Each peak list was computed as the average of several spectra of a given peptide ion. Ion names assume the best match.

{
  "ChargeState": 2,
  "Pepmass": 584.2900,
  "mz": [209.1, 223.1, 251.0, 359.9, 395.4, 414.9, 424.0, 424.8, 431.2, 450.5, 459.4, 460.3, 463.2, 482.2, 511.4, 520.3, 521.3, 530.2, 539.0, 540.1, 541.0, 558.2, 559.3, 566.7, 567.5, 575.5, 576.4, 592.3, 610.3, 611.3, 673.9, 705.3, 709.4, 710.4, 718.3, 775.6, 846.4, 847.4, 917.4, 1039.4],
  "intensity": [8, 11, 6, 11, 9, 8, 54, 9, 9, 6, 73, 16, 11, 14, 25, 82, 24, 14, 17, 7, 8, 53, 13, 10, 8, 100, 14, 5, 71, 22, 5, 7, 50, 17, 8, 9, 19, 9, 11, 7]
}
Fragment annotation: 223.1 = a2, 251.0 = b2, 424.0 = y6²⁺, 431.2 = a4, 459.4 = y7²⁺, 463.2 = y3, 511.4 = b8²⁺, 530.2 = a5, 541.0 = y8²⁺, 558.2 = b5, 559.3 = b5 iso1, 575.5 = p-H2O²⁺, 592.3 = y4-H2O, 610.3 = y4, 611.3 = y4 iso1, 705.3 = b6, 709.4 = y5, 710.4 = y5 iso1, 846.4 = y6, 847.4 = y6 iso1, 917.4 = y7
Best candidate: SYAHVFC[Carbamidomethyl]RK (confidence 99%)
Molecular formula: C52H78N16O13S
Monoisotopic mass: 1166.5655 Da
Bonds covered: 7 of 8

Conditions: Source organism: Gallus gallus. Fragmentation = CID. Fragment tolerance: 0.5 m/z.